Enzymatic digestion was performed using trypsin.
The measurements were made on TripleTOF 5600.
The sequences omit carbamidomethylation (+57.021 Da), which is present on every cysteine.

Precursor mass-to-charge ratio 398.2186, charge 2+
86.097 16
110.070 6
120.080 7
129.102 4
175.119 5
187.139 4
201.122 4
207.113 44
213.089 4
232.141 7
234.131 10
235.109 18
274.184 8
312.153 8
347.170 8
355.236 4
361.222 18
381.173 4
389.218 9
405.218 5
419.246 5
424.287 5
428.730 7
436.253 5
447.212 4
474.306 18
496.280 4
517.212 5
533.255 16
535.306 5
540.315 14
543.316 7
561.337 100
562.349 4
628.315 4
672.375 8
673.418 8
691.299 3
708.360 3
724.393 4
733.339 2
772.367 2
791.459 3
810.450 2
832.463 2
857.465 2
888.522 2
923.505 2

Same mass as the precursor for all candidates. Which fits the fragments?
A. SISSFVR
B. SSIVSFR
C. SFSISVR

The answer is C.

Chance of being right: 95%
Fragment annotation:
- 175.119: y1
- 274.184: y2
- 361.222: y3
- 474.306: y4
- 561.337: y5
- 235.109: b2
- 207.113: a2
- 389.218: precursor-H2O²⁺
- 201.122: int. SI
- 86.097: imm(L/I)
- 120.080: imm(F)